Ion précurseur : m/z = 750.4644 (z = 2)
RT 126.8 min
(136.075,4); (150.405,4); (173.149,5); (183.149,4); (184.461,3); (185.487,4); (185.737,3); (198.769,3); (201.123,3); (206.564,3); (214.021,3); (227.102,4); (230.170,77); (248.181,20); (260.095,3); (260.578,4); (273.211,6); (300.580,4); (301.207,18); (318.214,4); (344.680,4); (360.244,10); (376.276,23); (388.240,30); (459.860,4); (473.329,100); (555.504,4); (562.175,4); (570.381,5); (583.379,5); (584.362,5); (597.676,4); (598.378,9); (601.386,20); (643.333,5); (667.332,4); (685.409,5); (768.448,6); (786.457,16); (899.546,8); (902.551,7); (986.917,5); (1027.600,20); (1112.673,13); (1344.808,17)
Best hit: [TMT6plex]-ASPISTIQPK[TMT6plex]
Confidence: confident, 99%
Bonds covered: 8 of 9 | Organism: Homo sapiens | Neutral mass: 1498.914 Da | Termini: one end was not made by the enzyme
Fragment ions: 201.123 internal IS, 230.170 whole tag, 273.211 a1+, 301.207 b1+, 360.244 a2+, 376.276 y1+, 388.240 b2+, 473.329 y2+, 570.381 a4+, 583.379 y3-H2O+, 584.362 y3-NH3+, 598.378 b4+, 601.386 y3+, 685.409 b5+, 768.448 b6-H2O+, 786.457 b6+, 899.546 b7+, 902.551 y6+, 1027.600 b8+

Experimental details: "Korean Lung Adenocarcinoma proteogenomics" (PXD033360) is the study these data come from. Species sampled: Homo sapiens. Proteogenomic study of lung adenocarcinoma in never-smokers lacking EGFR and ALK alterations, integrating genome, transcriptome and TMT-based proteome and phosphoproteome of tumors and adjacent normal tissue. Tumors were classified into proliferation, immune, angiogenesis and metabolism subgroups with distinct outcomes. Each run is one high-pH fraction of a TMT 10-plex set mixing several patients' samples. The sample: material: lung tissue; clinical group: never-smoker lung adenocarcinoma without EGFR or ALK alteration; extract: tryptic peptides, high-pH reversed-phase fraction, global proteome; fraction: 12. Digestion protease: trypsin. Setup: Q Exactive, HCD.